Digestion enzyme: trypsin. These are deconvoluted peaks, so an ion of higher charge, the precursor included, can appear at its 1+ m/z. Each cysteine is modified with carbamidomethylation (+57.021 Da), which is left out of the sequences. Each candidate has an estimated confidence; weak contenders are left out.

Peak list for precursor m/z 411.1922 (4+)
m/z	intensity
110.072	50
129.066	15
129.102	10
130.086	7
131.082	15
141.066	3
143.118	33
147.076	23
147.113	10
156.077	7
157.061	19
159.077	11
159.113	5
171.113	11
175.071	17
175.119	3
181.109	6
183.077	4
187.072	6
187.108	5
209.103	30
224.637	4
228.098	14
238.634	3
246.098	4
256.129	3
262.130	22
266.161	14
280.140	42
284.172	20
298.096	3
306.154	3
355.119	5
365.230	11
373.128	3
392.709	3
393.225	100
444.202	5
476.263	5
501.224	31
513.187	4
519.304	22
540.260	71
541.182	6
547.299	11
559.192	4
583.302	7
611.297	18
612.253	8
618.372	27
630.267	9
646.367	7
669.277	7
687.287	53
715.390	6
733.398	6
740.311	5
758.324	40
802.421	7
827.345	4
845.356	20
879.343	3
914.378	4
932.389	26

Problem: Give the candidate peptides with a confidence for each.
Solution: HAALM(ox)AVSSAGEGCHK, confident, 99%

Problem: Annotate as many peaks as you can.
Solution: 110.072 imm. H; 129.066 internal-AG; 129.102 y(1)-H2O; 130.086 y(1)-NH3; 131.082 internal-SA-CO; 141.066 internal-SA-H2O; 143.118 internal-AV-CO; 147.076 internal-SS-CO; 147.113 y(1); 157.061 internal-SS-H2O; 159.077 internal-SA; 159.113 internal-VS-CO; 171.113 internal-AV; 175.071 internal-SS; 181.109 a(2); 187.072 internal-GE; 187.108 internal-VS; 209.103 b(2); 262.130 b(3)-H2O; 266.161 y(2)-H2O; 280.140 b(3); 284.172 y(2); 298.096 internal-CH; 306.154 b(6)++; 355.119 internal-GCH; 365.230 a(4); 393.225 b(4); 444.202 y(3); 476.263 b(5)-CH4SO; 501.224 y(4); 540.260 b(5); 547.299 b(6)-CH4SO; 583.302 a(6); 611.297 b(6); 612.253 y(5)-H2O; 630.267 y(5); 646.367 b(7)-CH4SO; 669.277 y(6)-H2O; 687.287 y(6); 733.398 b(8)-CH4SO; 740.311 y(7)-H2O; 758.324 y(7); 827.345 y(8)-H2O; 845.356 y(8); 914.378 y(9)-H2O; 932.389 y(9)